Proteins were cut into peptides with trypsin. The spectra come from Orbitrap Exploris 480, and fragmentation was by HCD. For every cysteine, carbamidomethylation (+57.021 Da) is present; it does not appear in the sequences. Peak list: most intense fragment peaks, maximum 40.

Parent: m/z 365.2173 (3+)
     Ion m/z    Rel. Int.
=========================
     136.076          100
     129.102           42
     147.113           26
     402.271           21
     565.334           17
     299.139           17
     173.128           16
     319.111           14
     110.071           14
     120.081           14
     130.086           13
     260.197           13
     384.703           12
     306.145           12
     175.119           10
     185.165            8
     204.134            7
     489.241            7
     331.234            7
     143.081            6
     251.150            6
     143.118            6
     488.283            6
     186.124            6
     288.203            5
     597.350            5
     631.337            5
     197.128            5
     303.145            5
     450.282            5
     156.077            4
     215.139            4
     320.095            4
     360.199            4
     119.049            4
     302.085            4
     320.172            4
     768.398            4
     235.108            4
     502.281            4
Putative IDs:
1. VILHDQIAGK	highly likely
Modified residues: none
Explained intensity: 29%
Bond coverage: 4 of 9
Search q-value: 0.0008
Fragment annotation: 110.071 is H immonium, 129.102 is y1-H2O, 130.086 is y1-NH3, 147.113 is y1, 185.165 is a2, 186.124 is y2-H2O, 204.134 is y2, 384.703 is y7^2, 631.337 is y6, 768.398 is y7